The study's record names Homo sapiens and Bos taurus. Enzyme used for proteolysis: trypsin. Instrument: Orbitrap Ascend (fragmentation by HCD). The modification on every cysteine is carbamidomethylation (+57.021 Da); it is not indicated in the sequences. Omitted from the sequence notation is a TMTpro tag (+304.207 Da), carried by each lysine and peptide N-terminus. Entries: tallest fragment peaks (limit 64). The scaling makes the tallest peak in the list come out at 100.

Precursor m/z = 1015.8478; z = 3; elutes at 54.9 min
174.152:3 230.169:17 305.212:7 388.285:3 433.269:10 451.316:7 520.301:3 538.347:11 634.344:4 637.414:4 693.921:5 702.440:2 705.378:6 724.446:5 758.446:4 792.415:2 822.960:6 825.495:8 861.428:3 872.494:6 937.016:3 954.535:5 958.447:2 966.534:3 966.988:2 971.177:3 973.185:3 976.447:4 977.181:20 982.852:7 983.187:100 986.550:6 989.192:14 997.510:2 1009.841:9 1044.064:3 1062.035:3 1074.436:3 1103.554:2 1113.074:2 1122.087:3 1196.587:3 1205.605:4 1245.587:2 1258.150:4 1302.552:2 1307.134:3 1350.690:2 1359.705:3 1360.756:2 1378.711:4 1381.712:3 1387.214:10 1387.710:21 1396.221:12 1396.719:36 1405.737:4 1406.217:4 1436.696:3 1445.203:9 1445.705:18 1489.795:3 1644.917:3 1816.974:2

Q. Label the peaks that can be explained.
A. y1 451.316; y2 538.347; y3 637.414; y4 724.446; y5 825.495; y6 954.535; y7++ 693.921; y8++ 758.446; y9 1644.917; y9++ 822.960; y10++ 872.494; y11++ 937.016; y12++ 986.550; y13++ 1044.064; y18++ 1307.134; b1 433.269; b2 520.301; b3 634.344; b4 705.378; b5 792.415; b7 1074.436; b9 1302.552; y15-H3PO4++ 1122.087; y18-H3PO4++ 1258.150; b6-H3PO4 861.428; b13-H3PO4++ 997.510; b14-H3PO4++ 1062.035; b17-H3PO4++ 1205.605; b17-H2O++ 1245.587; parent-H3PO4+++ 983.187; parent-H2O+++ 1009.841; whole tag 305.212

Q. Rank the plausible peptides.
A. QSNASS(+79.97)DVEVEEKETSVSK (high, 95%); QSNAS(+79.97)SDVEVEEKETSVSK (very low, 5%)
The doubt is over which residue is modified.

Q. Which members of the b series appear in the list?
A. b1, b2, b3, b4, b5, b7 and b9.

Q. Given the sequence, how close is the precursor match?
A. Calculated m/z 1015.8530 implies an error of -5.1 ppm.